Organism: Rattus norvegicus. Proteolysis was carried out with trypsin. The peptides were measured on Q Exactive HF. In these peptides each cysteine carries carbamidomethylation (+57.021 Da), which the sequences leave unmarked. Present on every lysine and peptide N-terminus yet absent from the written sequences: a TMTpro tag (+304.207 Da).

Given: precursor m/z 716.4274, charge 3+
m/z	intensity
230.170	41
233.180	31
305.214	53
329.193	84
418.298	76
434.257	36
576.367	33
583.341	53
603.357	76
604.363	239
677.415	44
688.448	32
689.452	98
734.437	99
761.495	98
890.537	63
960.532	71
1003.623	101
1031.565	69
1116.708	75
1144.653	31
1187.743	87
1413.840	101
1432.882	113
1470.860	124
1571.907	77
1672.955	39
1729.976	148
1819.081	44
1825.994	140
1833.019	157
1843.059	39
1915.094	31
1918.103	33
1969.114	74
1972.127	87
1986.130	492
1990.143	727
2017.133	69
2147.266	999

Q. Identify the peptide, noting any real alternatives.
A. LGTTGPEALLEKPGR (confidence 0.99)

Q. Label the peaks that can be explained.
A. 329.193 (y3+), 761.495 (y4+), 890.537 (y5+), 1003.623 (y6+), 1116.708 (y7+), 1187.743 (y8+), 1413.840 (y10+), 1470.860 (y11+), 1571.907 (y12+), 1672.955 (y13+), 1729.976 (y14+), 418.298 (b1+), 576.367 (b3+), 677.415 (b4+), 734.437 (b5+), 960.532 (b7+), 1031.565 (b8+), 1144.653 (b9+), 1819.081 (b12+), 2147.266 (prec+), 305.214 (tag ion)

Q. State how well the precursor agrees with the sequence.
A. Theoretical m/z = 716.4275, thus error = -0.2 ppm.

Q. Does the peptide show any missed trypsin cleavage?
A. There are none.

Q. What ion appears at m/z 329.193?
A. m/z 329.193 represents y3+, namely the last 3 residues (PGR), charge 1+.

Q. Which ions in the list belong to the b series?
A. b1, b3, b4, b5, b7, b8, b9 and b12.